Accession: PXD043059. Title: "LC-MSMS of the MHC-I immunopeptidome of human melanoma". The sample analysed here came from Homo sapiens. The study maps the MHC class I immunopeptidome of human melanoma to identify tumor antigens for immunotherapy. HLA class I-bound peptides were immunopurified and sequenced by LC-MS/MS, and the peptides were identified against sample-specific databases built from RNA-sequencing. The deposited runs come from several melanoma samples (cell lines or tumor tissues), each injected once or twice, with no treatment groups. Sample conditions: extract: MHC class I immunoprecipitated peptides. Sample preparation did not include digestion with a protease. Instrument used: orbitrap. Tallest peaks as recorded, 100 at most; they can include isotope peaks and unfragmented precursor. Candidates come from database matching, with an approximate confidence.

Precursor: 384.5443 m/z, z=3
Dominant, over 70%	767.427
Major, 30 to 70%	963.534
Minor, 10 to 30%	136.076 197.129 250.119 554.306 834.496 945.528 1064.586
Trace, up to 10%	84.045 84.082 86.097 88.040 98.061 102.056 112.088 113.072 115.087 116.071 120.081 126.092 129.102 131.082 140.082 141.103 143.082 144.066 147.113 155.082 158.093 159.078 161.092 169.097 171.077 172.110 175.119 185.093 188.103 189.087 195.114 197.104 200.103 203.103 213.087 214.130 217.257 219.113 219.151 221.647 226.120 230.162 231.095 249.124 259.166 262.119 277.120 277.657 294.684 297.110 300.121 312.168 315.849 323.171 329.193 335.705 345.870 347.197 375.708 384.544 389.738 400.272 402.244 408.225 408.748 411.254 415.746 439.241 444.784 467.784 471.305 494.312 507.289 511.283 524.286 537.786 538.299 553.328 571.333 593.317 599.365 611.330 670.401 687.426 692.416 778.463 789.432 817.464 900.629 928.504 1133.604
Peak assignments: 963.534: y7, 834.496: y6, 945.528: y7-H2O, 1064.586: y8, 175.119: y1, 161.092: a2, 189.087: b2, 230.162: y3²⁺, 687.426: y5, 84.082: immonium K-NH3, 670.401: y5-NH3, 120.081: immonium F, 171.077: b2-H2O, 112.088: immonium R-NH3, 817.464: y6-NH3, 158.093: y1-NH3, 102.056: immonium E, 571.333: y4-NH3, 384.544: precursor³⁺, 294.684: y4²⁺, 524.286: y8-NH3²⁺, 300.121: b3-H2O, 84.045: immonium E-H2O, 221.647: y3-NH3²⁺, 408.748: y6-H2O²⁺, 335.705: y5-NH3²⁺
ID: STEFVEKRR [firm, 99%]
Elemental formula: C49H82N16O16 | Theoretical neutral mass: 1150.6095 Da | Error: +1.4 ppm | Explained intensity: 30% | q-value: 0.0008 | Source protein: Sorting nexin-2 (SNX2, O60749) | Location: 228-236 | Stretches of unproven order: K7-R8